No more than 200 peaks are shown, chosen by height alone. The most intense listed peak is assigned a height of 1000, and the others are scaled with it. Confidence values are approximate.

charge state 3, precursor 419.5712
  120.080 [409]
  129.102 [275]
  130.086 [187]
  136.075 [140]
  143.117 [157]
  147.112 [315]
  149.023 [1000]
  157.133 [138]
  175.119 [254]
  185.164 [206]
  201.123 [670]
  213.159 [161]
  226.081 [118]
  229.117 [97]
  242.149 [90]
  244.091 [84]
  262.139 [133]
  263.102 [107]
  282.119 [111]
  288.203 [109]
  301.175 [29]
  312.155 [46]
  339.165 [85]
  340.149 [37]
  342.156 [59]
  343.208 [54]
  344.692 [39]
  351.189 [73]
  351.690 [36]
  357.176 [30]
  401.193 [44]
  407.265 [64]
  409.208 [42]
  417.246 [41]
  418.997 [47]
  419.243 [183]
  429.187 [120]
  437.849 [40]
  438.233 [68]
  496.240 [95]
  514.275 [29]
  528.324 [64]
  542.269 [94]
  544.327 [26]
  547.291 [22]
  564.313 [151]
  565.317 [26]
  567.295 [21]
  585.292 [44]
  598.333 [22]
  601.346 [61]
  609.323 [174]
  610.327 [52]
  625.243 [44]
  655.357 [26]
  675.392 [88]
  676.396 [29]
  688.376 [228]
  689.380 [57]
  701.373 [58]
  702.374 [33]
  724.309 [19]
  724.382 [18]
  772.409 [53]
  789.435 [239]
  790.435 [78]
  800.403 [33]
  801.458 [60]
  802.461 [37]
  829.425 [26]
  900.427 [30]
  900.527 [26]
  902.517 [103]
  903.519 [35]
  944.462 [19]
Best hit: QDIVLSGHFIK (confident, 99%)
Elemental formula: C58H93N15O16
Error: -0.6 ppm
Explained intensity: 31%
Bonds covered: 8 of 10
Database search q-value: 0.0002
Neutral mass: 1255.692 Da
Interpreted peaks: 120.080 F immonium, 129.102 y1-H2O, 130.086 y1-NH3, 147.112 y1, 226.081 b2-H2O, 244.091 b2, 282.119 SGH internal, 301.175 y5^2, 339.165 b3-H2O, 340.149 b3-NH3, 342.156 GHF internal, 344.692 y6^2, 357.176 b3, 407.265 y3, 429.187 SGHF internal, 438.233 b4-H2O, 544.327 y4, 547.291 b10-NH3^2, 601.346 y5, 688.376 y6, 689.380 y6 iso1, 801.458 y7, 802.461 y7 iso1, 900.527 y8
Likely interfering peptide: LAGIINFQRPK, charge 3, m/z 419.59; its peaks: 242.149 b3, 528.324 y4, 675.392 y5, 789.435 y6, 902.517 y7

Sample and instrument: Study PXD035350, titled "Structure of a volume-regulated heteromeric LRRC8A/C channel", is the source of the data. The study's record names Homo sapiens and Mus musculus. Affinity-purified LRRC8A/C volume-regulated anion channel complexes from HEK293 cells (endogenous or overexpressed) were analysed by targeted mass spectrometry. Heavy-labelled reference peptides were used to determine the absolute ratio of LRRC8A to LRRC8C subunits. Digestion protease: trypsin. Analysis was carried out on Orbitrap Exploris 480.